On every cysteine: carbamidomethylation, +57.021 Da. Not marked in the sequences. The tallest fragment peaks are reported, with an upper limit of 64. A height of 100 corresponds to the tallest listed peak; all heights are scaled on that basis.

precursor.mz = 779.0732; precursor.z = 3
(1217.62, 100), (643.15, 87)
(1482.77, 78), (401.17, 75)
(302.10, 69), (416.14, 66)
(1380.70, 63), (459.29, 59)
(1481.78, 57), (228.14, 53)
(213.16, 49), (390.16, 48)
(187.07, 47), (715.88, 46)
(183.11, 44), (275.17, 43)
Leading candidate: INDADVIITYGDDKTLEALQK - 0.45; alternatively INDADVIITYGDDKTIEALQK - 0.45
These differ only by I and L, which have the same mass.
Measured neutral mass: 2334.198 Da
Fragment matches, taking the likeliest candidate: 228.14 -> b2 | 275.17 -> y2 | 459.29 -> y4 | 1217.62 -> y11 | 1380.70 -> y12

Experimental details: Sample source (organism): Streptococcus pneumoniae TIGR4. The sample: strain: TIGR4; material: purified 70S ribosome; extract: in-gel trypsin digest, three gel slices. Protein cleavage by trypsin. MS used: Q Exactive HF.